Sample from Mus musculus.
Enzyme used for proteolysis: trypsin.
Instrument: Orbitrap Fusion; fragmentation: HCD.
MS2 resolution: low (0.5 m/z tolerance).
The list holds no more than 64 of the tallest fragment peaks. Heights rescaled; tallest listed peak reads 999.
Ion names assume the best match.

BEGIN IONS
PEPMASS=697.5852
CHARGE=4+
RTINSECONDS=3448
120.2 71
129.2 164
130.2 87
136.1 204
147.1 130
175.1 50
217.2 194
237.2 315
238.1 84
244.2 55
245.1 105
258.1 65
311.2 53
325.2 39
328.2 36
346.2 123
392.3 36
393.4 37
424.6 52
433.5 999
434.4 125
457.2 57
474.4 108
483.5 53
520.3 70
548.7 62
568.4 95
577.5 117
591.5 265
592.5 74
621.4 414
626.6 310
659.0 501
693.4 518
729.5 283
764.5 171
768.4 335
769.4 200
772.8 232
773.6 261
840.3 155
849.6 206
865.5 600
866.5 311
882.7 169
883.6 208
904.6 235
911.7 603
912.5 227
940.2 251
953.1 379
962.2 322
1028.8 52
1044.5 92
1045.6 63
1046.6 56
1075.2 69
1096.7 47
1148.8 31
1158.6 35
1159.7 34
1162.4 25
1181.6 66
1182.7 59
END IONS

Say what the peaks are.
y1 at 147.1, y3 at 346.2, y4 at 474.4, y5 at 621.4, y5++ at 311.2, y6 at 768.4, y7 at 865.5, y7++ at 433.5, y22+++ at 849.6, b10 at 1044.5, b11 at 1181.6, b11++ at 591.5, b13++ at 729.5, b14++ at 772.8, b16++ at 882.7, b17++ at 911.7, b18++ at 962.2, y1-H2O at 129.2, y2-NH3 at 258.1, y3-H2O at 328.2, y4-NH3 at 457.2, b18-H2O++ at 953.1, b20-H2O++ at 1075.2, b21-H2O++ at 1148.8, p-H2O++++ at 693.4, imm. F at 120.2, imm. Y at 136.1, y6 13C at 769.4, y7 13C at 866.5, b10 13C at 1045.6, b11 13C at 1182.7

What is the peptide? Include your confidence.
#1 GSPYRESPLGHFESYGGTPFFQAQK, near certain, 99%

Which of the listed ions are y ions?
y1, y3, y4, y5, y6, y7 and y22.

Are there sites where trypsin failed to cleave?
Missed sites: 1, after R5.